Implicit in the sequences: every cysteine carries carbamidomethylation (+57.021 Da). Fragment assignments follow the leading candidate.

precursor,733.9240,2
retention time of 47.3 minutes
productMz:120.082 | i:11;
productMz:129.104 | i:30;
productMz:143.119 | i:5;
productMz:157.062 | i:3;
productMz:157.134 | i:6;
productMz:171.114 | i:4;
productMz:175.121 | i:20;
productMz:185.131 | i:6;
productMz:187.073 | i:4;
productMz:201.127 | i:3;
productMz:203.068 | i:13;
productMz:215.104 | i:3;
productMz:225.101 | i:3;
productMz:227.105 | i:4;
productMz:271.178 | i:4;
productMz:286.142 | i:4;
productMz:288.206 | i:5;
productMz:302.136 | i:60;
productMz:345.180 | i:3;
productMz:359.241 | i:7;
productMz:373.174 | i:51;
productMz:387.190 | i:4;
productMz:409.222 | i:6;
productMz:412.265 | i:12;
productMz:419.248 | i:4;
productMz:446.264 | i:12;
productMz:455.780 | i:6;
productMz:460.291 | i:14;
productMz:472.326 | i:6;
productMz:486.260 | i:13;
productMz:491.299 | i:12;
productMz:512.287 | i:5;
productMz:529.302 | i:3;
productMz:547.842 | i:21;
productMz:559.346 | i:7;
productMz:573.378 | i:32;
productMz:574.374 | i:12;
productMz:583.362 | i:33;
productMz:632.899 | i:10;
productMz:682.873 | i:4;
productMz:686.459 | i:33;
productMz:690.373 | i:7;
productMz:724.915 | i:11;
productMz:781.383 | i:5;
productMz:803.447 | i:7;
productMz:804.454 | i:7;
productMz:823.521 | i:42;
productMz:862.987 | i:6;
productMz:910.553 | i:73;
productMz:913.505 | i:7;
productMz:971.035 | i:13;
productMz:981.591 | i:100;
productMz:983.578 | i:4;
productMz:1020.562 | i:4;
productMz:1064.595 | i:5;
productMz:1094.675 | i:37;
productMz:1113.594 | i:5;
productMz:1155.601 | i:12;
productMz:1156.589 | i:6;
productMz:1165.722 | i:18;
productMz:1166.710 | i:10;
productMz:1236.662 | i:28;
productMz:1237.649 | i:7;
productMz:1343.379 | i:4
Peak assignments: y1 +R at 175.121 | y2 +L at 288.206 | y3 +A at 359.241 | y4 +T at 460.291 | y5 +L at 573.378 | y6 +I at 686.459 | y7 +H at 823.521 | y7^2 at 412.265 | y8 +S at 910.553 | y8^2 at 455.780 | y9 +A at 981.591 | y9^2 at 491.299 | y10 +L at 1094.675 | y10^2 at 547.842 | y11 +A at 1165.722 | y11^2 at 583.362 | y12^2 +V at 632.899 | b2 +SD at 203.068 | b3 +V at 302.136 | b4 +A at 373.174 | b5 +L at 486.260 | b8 +ASH at 781.383 | y2-NH3 at 271.178 | a4 at 345.180 | p-H2O^2 at 724.915 | VA-CO internal at 143.119 | AL-CO internal at 157.134 | VA internal at 171.114 | AL internal at 185.131 | DV internal at 215.104 | SH internal at 225.101 | DVA internal at 286.142 | LASH internal at 409.222
Candidates, best first:
  SDVALASHILTALR (almost certain, 99%)
Error: +5.6 ppm | Explained intensity: 74% | Bonds covered: 12 of 13 | Taxon: Homo sapiens | Precursor neutral mass: 1465.833 Da | Order taken from the database: S1-D2

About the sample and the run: Species of origin: Homo sapiens. Acquired with HCD fragmentation.